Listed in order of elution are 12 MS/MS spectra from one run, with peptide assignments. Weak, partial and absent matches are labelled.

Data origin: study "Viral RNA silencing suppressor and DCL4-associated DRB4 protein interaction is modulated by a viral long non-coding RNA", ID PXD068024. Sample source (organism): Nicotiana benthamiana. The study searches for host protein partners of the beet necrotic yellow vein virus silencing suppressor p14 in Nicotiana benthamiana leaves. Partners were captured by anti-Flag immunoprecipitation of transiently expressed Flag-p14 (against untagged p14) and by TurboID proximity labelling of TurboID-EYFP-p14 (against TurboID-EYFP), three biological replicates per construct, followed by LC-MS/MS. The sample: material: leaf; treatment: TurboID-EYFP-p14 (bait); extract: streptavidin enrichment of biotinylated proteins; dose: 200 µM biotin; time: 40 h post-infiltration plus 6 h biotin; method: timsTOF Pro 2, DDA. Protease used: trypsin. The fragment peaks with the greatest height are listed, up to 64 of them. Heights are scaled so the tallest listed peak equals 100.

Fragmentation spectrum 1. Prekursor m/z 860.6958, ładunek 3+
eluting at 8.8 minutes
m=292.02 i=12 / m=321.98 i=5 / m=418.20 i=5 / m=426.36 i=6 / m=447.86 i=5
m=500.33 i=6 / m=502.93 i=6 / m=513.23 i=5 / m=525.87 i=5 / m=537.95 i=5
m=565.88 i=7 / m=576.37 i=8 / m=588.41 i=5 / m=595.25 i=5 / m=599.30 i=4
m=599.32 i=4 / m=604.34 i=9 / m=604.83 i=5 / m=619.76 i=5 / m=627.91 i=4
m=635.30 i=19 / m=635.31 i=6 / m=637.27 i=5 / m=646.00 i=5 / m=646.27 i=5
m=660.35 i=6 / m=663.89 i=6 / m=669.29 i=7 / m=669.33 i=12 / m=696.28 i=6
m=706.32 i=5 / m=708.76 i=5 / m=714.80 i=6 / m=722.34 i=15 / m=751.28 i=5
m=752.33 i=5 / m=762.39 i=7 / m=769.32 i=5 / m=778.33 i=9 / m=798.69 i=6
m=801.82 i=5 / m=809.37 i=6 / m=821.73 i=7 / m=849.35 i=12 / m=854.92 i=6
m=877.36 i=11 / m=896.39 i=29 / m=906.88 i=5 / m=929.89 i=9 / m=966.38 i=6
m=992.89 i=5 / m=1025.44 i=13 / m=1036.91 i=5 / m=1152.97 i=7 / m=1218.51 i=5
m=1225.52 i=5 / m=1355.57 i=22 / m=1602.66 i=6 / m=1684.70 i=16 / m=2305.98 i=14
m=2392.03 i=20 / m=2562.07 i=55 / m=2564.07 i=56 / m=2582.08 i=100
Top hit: TSSSTDGDVKM[+15.9949]TEAEESSSGSGEASK 90%
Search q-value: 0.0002 | Measured neutral mass: 2579.066 Da
Fragment annotation:
ion	m/z
y11 2+	513.23
y7	635.30
b13-H2O 2+	669.29
y8	722.34
b8	751.28
b15-H2O 2+	769.32
b15 2+	778.33
y16 2+	801.82
y9	809.37
b17-H2O 2+	877.36
y10	896.39
b18 2+	929.89
b20-H2O 2+	992.89
y11	1025.44
b21-NH3 2+	1036.91
y23 2+	1152.97
y13	1225.52
b13	1355.57
y16	1602.66
b16	1684.70
y24	2392.03

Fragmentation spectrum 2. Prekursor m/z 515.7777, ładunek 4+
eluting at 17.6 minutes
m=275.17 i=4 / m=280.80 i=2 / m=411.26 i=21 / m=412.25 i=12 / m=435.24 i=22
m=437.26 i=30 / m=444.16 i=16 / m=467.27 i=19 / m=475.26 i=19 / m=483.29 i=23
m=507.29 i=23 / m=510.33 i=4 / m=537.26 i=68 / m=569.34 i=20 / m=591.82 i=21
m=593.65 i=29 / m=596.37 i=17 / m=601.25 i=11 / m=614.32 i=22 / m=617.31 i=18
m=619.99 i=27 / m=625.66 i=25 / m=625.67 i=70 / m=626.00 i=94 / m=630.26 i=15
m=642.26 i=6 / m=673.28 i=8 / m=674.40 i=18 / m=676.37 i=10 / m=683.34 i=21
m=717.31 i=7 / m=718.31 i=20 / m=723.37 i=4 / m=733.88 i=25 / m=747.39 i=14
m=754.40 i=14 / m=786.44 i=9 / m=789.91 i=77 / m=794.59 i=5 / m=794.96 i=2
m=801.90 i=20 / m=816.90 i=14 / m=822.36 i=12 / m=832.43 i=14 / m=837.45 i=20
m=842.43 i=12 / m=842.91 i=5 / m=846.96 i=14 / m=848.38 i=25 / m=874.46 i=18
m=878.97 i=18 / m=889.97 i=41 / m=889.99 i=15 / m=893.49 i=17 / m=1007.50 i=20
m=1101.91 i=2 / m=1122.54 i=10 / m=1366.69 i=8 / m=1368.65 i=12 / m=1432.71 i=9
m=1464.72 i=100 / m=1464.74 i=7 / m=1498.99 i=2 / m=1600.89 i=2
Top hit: GKPSIIVDKDDGLGKFDGAK 90%
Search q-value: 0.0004 | Measured neutral mass: 2059.082 Da
Fragment annotation:
ion	m/z
y3	275.17
b5	483.29
internal-PSIIV	510.33
y5	537.26
b6	596.37
y12-NH3 2+	617.31
y18 3+	625.67
y13 2+	683.34
y16-NH3 2+	837.45
b17 2+	893.49
y10	1007.50
y11	1122.54
y14	1464.74

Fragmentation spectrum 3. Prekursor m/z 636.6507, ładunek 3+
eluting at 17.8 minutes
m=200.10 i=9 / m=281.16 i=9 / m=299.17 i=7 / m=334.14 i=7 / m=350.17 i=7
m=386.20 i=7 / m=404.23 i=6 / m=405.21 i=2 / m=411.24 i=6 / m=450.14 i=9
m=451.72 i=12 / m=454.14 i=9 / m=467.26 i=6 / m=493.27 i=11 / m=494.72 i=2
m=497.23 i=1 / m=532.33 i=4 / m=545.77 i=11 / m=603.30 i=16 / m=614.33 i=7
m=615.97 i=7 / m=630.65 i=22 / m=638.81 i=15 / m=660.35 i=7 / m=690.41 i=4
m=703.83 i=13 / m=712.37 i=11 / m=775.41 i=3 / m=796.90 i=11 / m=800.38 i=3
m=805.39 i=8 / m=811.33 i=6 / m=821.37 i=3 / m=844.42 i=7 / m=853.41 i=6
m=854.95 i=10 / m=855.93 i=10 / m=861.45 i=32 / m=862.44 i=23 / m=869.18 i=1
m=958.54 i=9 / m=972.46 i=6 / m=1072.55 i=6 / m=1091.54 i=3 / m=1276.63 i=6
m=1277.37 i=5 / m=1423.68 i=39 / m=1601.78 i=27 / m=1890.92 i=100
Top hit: QAVSVFADTQSNEIKDR 90%
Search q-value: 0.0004 | Measured neutral mass: 1906.930 Da
Fragment annotation:
ion	m/z
b2	200.10
b3-H2O	281.16
b3	299.17
b4	386.20
internal-SVFA	405.21
b5-H2O	467.26
y9 2+	545.77
b6-H2O	614.33
parent-H2O 3+	630.65
y11 2+	638.81
y12-NH3 2+	703.83
b8-H2O	800.38
y14 2+	805.39
y7-NH3	844.42
y7	861.45
y8-NH3	972.46
y9-H2O	1072.55
y11	1276.63
y12	1423.68
b15-NH3	1601.78

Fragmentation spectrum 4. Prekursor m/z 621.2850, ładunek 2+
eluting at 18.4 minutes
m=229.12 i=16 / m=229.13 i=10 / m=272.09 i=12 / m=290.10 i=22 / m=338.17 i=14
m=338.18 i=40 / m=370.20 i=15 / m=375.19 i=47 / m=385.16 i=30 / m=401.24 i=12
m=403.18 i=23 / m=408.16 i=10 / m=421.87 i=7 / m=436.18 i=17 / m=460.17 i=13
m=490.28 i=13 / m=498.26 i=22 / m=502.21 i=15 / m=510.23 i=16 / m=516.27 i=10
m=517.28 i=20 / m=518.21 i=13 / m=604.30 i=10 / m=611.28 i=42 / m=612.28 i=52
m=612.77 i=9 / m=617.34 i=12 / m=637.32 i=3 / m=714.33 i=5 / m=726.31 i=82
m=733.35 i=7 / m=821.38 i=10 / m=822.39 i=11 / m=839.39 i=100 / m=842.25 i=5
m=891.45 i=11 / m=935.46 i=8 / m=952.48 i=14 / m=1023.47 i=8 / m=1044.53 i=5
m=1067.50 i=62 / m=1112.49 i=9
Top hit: SSDLLDTGDYR 99%
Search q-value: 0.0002 | Measured neutral mass: 1240.555 Da
Fragment annotation:
ion	m/z
b3-H2O	272.09
b3	290.10
y2	338.18
a4	375.19
b4	403.18
y3-NH3	436.18
b5-H2O	498.26
y4	510.23
b5	516.27
y5	611.28
parent-H2O 2+	612.28
parent-NH3 2+	612.77
b7-H2O	714.33
y6	726.31
y7-H2O	821.38
y7	839.39
y8-NH3	935.46
y8	952.48
y9	1067.50

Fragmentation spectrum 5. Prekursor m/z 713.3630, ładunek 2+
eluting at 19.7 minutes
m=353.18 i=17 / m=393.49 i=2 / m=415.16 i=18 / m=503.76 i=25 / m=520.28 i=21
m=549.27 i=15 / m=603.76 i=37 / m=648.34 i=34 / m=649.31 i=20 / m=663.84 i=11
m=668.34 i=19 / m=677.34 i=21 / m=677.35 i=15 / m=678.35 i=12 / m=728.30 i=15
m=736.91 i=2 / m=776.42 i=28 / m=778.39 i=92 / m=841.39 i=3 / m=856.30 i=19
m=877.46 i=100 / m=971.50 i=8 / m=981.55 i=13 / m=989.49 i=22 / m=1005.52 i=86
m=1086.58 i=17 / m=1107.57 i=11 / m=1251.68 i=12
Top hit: SSFVQVTDSSQLK 90%
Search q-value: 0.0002 | Measured neutral mass: 1424.711 Da
Fragment annotation:
ion	m/z
b5	549.27
b6	648.34
y6	677.35
y7	778.39
y8	877.46
y9	1005.52
y10-H2O	1086.58
y11	1251.68

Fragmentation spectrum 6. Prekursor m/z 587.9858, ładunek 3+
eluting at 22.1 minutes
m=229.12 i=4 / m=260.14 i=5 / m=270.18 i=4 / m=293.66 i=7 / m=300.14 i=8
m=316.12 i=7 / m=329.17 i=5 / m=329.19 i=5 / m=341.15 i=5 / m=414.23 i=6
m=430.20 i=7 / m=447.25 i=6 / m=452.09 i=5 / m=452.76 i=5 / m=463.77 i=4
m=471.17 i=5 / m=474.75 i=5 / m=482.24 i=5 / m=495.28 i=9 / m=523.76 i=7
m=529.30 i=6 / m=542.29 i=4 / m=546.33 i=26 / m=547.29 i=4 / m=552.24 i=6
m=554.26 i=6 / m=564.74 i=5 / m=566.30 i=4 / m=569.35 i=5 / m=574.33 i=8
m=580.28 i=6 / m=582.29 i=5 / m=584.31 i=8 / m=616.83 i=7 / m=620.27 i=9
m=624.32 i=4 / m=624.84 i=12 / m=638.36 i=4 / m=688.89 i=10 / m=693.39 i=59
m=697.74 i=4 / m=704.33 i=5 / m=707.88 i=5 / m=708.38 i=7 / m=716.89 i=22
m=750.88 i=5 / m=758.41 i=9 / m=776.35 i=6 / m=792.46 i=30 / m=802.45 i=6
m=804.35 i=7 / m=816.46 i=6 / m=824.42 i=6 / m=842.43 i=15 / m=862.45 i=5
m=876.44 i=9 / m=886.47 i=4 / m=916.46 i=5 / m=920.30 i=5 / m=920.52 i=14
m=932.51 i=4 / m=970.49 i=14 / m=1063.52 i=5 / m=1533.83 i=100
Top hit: DLTGKPTEQVFVNSVK 90%
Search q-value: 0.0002 | Measured neutral mass: 1760.936 Da
Fragment annotation:
ion	m/z
b2	229.12
y4	447.25
y5-NH3	529.30
y5	546.33
y6	693.39
y13-NH3 2+	708.38
y13 2+	716.89
y14-H2O 2+	758.41
y7	792.46
b8-H2O	824.42
b8	842.43
y8	920.52
b9	970.49
y14	1533.83

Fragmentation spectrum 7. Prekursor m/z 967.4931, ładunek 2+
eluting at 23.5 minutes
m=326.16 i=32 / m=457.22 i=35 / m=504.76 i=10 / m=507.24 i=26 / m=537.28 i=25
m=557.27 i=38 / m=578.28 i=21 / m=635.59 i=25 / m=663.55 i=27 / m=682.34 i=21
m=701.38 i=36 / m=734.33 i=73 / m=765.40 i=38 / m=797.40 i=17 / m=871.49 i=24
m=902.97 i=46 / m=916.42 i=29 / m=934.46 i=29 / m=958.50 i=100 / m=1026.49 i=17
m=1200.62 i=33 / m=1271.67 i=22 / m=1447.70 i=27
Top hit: EIYEQAIESGLPDKDVK 90%
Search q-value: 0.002 | Measured neutral mass: 1932.972 Da
Fragment annotation:
ion	m/z
y6	701.38
b6	734.33
y8	871.49
y16 2+	902.97
y9	958.50
y11	1200.62
y12	1271.67

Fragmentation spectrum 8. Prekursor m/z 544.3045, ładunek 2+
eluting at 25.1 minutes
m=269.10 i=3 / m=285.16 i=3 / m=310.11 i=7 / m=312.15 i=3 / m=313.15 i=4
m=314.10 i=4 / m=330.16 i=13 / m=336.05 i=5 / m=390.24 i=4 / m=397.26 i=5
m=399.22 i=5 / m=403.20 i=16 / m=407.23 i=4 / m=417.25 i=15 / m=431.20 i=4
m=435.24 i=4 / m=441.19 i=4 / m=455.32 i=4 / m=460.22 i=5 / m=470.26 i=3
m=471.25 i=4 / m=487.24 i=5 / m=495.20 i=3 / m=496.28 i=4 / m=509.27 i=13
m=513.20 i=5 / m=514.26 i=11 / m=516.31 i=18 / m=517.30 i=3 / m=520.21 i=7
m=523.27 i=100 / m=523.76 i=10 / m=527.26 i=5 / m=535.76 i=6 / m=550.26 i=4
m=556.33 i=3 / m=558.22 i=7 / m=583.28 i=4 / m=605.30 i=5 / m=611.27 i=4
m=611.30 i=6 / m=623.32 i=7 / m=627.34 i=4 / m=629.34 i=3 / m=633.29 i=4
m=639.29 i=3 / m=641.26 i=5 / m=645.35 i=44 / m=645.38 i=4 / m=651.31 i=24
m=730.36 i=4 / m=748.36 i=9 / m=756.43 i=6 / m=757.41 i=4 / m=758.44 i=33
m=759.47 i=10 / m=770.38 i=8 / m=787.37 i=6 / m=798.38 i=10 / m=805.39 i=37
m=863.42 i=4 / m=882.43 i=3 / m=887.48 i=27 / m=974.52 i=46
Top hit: ISELEVELR 99%
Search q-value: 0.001 | Measured neutral mass: 1086.594 Da
Fragment annotation:
ion	m/z
b3-H2O	312.15
b3	330.16
y3	417.25
y7-H2O 2+	435.24
internal-ELEV	471.25
y4	516.31
y5-H2O	627.34
y5	645.35
y6	758.44
y7	887.48
y8	974.52

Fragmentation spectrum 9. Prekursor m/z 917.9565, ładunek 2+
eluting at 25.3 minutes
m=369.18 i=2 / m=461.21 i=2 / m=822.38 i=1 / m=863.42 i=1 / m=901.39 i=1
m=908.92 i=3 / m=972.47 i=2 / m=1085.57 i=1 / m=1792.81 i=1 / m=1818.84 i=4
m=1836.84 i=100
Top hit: NNTEYKLETFSAVYR 60%
Measured neutral mass: 1833.898 Da
Fragment annotation:
ion	m/z
b14-NH3 2+	822.38
b7	863.42
y8	972.47
y9	1085.57

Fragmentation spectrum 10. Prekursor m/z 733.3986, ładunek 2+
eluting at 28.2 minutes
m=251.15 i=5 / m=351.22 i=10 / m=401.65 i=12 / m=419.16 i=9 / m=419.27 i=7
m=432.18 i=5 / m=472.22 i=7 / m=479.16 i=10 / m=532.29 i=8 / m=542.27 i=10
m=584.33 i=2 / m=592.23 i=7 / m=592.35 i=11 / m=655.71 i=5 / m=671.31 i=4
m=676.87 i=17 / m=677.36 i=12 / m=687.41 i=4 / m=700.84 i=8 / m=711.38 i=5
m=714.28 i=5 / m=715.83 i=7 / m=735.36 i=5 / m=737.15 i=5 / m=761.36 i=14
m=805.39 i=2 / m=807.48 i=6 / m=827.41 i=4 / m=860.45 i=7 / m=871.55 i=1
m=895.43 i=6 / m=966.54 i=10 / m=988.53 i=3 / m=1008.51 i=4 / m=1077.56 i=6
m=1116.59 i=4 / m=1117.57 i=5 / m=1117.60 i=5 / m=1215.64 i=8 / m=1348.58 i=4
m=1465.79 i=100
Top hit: IHVELLEDQLEK 99%
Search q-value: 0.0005 | Measured neutral mass: 1464.783 Da
Fragment annotation:
ion	m/z
b2	251.15
b5	592.35
y11 2+	676.87
b6-H2O	687.41
y6	761.36
b9	1077.56
y9	1116.59
y9 isotope	1117.60
y10	1215.64
parent	1465.79

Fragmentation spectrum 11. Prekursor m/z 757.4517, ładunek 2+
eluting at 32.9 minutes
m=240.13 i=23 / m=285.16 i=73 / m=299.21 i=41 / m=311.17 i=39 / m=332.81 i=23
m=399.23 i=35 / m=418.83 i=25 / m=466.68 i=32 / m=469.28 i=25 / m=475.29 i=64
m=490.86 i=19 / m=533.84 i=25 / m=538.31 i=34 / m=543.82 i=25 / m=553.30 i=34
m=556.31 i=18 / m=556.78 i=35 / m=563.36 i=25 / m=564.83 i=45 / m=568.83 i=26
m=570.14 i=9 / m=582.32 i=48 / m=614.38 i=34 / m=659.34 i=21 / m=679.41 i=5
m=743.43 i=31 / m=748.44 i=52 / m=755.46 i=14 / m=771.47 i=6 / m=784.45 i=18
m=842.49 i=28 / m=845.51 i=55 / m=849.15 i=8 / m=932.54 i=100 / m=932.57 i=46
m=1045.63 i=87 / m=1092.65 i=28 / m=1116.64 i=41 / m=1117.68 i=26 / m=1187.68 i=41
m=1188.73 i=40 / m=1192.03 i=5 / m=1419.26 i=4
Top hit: AAAIAALSGVLTAEKK 90%
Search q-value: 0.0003 | Measured neutral mass: 1512.889 Da
Fragment annotation:
ion	m/z
b6	469.28
y4	475.29
parent-H2O 2+	748.44
y7-NH3	771.47
y8	845.51
y9	932.54
y10	1045.63
b13-H2O	1092.65
y11	1116.64
y12	1187.68

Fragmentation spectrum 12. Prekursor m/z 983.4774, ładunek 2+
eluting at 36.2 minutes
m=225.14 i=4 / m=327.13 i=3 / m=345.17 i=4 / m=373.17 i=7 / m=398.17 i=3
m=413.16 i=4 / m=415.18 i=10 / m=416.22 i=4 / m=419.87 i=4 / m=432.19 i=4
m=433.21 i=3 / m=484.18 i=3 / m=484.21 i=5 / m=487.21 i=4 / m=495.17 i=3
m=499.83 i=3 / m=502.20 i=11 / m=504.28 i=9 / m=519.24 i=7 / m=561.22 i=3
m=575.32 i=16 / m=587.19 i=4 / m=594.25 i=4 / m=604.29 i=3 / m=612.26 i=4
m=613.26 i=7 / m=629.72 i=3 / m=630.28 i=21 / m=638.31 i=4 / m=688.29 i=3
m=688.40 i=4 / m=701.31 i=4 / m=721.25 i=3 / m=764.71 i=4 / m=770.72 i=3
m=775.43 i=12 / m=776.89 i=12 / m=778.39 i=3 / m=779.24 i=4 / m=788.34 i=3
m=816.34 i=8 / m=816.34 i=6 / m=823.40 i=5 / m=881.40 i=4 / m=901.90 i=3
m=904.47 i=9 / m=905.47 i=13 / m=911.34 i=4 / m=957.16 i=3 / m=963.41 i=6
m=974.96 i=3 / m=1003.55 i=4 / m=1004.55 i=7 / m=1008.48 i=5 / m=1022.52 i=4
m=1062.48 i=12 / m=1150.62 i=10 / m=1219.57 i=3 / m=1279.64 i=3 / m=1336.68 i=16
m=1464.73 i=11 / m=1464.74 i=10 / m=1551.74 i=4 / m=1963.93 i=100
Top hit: ADVESQGEFVESLATEVR 99%
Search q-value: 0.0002 | Measured neutral mass: 1964.940 Da
Fragment annotation:
ion	m/z
b4	415.18
internal-GEFV	433.21
b5-H2O	484.21
b5	502.20
y4	504.28
y5	575.32
b6-H2O	612.26
b6	630.28
y6	688.40
y7	775.43
b8	816.34
y8	904.47
b9	963.41
parent-NH3 2+	974.96
y9	1003.55
b10	1062.48
y10	1150.62
y11	1279.64
y12	1336.68
y13	1464.73
y14	1551.74